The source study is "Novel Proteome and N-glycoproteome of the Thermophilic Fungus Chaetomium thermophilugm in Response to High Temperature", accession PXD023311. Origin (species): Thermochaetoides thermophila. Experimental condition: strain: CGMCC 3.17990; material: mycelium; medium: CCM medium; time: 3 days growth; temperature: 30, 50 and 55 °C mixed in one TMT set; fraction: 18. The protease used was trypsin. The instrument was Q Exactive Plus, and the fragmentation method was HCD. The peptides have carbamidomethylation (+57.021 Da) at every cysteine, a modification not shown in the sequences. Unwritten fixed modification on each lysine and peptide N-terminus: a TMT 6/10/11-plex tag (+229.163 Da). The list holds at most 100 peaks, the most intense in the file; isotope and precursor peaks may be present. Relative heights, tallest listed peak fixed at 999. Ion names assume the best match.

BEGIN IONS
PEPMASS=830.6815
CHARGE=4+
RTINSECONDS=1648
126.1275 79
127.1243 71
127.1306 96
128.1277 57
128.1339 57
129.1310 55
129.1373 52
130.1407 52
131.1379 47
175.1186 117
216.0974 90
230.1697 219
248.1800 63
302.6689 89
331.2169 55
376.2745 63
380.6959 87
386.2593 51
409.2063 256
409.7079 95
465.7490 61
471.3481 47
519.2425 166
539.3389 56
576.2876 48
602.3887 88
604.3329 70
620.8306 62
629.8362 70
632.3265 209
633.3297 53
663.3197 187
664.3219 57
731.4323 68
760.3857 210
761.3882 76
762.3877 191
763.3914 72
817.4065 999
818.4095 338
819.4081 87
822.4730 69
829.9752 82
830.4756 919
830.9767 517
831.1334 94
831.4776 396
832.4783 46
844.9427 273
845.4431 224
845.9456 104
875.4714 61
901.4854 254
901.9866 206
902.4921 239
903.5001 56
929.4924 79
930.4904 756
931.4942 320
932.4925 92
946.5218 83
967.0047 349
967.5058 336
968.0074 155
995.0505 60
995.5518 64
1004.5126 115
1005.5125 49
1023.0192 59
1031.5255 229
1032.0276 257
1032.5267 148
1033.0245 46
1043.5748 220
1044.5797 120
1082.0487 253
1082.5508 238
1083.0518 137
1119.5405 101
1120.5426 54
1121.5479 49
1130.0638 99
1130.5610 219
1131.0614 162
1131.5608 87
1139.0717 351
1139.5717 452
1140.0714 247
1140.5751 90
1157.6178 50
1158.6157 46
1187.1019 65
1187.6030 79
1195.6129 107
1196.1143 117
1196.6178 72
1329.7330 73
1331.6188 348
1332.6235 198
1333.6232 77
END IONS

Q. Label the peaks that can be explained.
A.
126.13 reporter
127.12 reporter
127.13 reporter
128.13 reporter
128.13 reporter
129.13 reporter
129.14 reporter
130.14 reporter
131.14 reporter
175.12 y1
216.10 internal NT
230.17 cleaved tag
331.22 a1
471.35 internal IK
519.24 b2
576.29 y4
602.39 internal MIK
604.33 a3
632.33 b3
633.33 b3 13C
663.32 y5
664.32 y5 13C
731.43 internal EMIK
760.39 b4
761.39 b4 13C
762.39 y6
763.39 y6 13C
817.41 b5
818.41 b5 13C
819.41 b5 13C2
844.94 y12^2+
845.44 y12^2+ 13C
845.95 y12^2+ 13C2
875.47 y7
901.49 y13^2+
901.99 y13^2+ 13C
902.49 a6
903.50 a6 13C
930.49 b6
931.49 b6 13C
932.49 b6 13C2
967.00 y14^2+
967.51 y14^2+ 13C
968.01 y14^2+ 13C2
995.05 b13^2+
995.55 b13^2+ 13C
1004.51 y8
1005.51 y8 13C
1023.02 y15-NH3^2+
1031.53 y15^2+
1032.03 y15^2+ 13C
1032.53 y15^2+ 13C2
1033.02 y15^2+ 13C3
1043.57 b7
1044.58 b7 13C
1082.05 y16^2+
1082.55 y16^2+ 13C
1083.05 y16^2+ 13C2
1119.54 y9
1120.54 y9 13C
1121.55 y9 13C2
1130.06 y17-H2O^2+
1130.56 y17-NH3^2+
1131.06 y17-NH3^2+ 13C
1131.56 y17-NH3^2+ 13C2
1139.07 y17^2+
1139.57 y17^2+ 13C
1140.07 y17^2+ 13C2
1140.58 y17^2+ 13C3
1157.62 b8
1158.62 b8 13C
1187.10 y18-NH3^2+
1187.60 y18-NH3^2+ 13C
1195.61 y18^2+
1196.11 y18^2+ 13C
1196.62 y18^2+ 13C2
1331.62 y11
1332.62 y11 13C
1333.62 y11 13C2

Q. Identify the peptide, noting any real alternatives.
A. {"ECIQGLINTEMIKPDDEIVSTYHR": "near certain"}

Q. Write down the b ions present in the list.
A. b2, b3, b4, b5, b6, b7, b8 and b13.